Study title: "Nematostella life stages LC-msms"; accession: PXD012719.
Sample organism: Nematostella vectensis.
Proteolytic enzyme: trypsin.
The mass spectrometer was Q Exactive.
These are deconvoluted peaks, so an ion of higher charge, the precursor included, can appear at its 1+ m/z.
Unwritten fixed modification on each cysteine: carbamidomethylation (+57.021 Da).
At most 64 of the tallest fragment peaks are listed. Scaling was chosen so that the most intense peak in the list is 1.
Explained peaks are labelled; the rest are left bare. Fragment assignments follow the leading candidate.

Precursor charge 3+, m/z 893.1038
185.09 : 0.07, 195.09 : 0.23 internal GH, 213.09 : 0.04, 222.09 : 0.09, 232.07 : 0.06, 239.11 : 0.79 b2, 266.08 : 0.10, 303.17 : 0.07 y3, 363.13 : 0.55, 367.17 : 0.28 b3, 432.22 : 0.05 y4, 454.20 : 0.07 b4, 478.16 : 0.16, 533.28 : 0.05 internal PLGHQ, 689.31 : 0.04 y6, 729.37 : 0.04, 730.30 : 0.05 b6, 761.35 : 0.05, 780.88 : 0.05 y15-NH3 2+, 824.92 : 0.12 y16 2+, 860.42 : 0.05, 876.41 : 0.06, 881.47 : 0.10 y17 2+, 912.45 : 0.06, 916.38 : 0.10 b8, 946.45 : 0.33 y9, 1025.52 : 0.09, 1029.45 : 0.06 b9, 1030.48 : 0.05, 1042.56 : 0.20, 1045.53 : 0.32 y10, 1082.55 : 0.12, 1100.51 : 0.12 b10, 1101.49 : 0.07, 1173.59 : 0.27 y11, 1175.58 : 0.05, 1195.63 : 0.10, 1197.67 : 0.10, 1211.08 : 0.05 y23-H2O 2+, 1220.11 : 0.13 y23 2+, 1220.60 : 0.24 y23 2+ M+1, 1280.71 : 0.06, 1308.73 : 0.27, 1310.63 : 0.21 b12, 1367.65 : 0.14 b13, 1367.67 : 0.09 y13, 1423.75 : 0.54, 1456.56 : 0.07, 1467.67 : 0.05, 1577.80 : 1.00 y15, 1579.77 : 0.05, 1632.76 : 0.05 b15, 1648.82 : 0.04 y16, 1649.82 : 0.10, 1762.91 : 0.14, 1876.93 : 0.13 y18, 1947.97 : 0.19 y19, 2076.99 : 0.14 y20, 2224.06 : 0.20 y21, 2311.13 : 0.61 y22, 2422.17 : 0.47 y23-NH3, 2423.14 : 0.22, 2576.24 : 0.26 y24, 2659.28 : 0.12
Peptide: THQSFEADLAPLGHQVSGIQEEAGR
Match probability: 0.99
Chemical formula: C114H177N35O40
Intensity explained: 65%
Bond coverage: 18 of 24
Organism: Nematostella vectensis
Order taken from the database: P11-L12, S17-I19, Q20-E21, A23-R25